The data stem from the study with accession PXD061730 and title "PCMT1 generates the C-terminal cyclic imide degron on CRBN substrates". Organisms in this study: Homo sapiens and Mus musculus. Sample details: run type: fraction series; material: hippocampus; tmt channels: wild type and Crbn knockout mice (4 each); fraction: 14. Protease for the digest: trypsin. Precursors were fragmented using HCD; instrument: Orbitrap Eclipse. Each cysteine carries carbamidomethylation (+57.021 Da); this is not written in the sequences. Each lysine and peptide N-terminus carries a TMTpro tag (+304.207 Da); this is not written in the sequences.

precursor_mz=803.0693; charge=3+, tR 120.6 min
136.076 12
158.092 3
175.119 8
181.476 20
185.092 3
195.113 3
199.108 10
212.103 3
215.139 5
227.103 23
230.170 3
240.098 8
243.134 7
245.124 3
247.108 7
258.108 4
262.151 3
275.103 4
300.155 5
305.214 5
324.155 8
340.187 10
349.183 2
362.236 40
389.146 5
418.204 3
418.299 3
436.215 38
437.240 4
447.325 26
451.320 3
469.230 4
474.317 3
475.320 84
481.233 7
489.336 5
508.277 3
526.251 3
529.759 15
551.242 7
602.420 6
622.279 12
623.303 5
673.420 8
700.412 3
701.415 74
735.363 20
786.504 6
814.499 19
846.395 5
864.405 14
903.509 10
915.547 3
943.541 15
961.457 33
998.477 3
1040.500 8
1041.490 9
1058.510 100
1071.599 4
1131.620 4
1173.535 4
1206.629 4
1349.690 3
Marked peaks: 175.119 [y1], 262.151 [y2], 349.183 [y3], 436.215 [y4], 551.242 [y5], 622.279 [y6], 735.363 [y7], 864.405 [y8], 961.457 [y9], 481.233 [y9^2], 1058.510 [y10], 529.759 [y10^2], 1173.535 [y11], 362.236 [b1], 475.320 [b2], 701.415 [b4], 814.499 [b5], 943.541 [b6], 1071.599 [b7], 1349.690 [b9], 158.092 [y1-17], 245.124 [y2-17], 418.204 [y4-18], 846.395 [y8-18], 1040.500 [y10-18], 1041.490 [y10-17], 447.325 [a2], 673.420 [a4], 786.504 [a5], 915.547 [a6], 195.113 [PP internal], 199.108 [PE-28 internal], 215.139 [EL-28 internal], 227.103 [PE internal], 240.098 [EQ-18 internal], 243.134 [EL internal], 258.108 [EQ internal], 300.155 [LAD internal], 324.155 [PPE internal], 340.187 [IPE internal], 437.240 [PPEL internal], 469.230 [PELE internal], 508.277 [PPELA internal], 526.251 [PELAD internal], 623.303 [PPELAD internal], 136.076 [immonium Y], 305.214 [cleaved tag]
Likeliest peptide: GIPELEQYDPPELADSSSR
Assignment confidence: 99%
Modified residues: only the fixed ones
Molecular formula: C98[13C]7H164N24[15N]2O38
Precursor error: -0.6 ppm
Protein: N-terminal kinase-like protein (Scyl1, Q9EQC5)
Taxon: Mus musculus
Precursor neutral mass: 2406.186 Da